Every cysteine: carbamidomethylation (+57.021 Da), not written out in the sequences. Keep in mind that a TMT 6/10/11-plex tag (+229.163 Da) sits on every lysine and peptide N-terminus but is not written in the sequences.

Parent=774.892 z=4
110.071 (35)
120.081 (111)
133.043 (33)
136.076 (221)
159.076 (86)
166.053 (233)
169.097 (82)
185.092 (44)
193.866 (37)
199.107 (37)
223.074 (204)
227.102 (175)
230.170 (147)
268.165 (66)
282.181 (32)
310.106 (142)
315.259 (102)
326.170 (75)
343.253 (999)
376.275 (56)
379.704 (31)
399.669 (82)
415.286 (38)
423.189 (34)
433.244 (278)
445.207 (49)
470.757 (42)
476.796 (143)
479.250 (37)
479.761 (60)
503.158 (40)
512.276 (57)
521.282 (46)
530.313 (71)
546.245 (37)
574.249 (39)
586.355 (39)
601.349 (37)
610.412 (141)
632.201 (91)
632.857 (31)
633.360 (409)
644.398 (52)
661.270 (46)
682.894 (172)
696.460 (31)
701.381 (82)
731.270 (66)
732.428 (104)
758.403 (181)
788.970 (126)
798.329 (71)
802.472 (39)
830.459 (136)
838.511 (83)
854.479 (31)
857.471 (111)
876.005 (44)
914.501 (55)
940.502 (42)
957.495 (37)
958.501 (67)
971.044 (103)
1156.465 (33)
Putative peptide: GWLDGVTTADGKPALPAFEECLSGM[Oxidation]
P(correct): 99%
Mods: oxidation on M25
Elemental formula: C131[13C]8H216N30[15N]2O43S2
Explained intensity: 31%
Bond coverage: 11 of 24
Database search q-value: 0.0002
Measured neutral mass: 3095.539 Da
Identified fragments: y1 166.053, y2 223.074, y3 310.106, y4 423.189, y10 1156.465, b3 586.355, b4 701.381, b5 758.403, b6 857.471, b12^2 830.459, b14^2 914.501, b15^2 971.044, y2-CH4SO 159.076, b7-H2O 940.502, int(PAL) 282.181, int(PAFE) 445.207, int(DGK) 530.313, int(PAFEE) 574.249, int(ADGK) 601.349, immonium F 120.081, immonium C(cam) 133.043, intact tag 230.170

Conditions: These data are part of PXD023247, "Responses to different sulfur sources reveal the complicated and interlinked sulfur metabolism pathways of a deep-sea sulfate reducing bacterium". The sample analysed here came from Oceanidesulfovibrio marinus. Cleaved with trypsin. Fragmentation by HCD; spectra measured on Q Exactive Plus.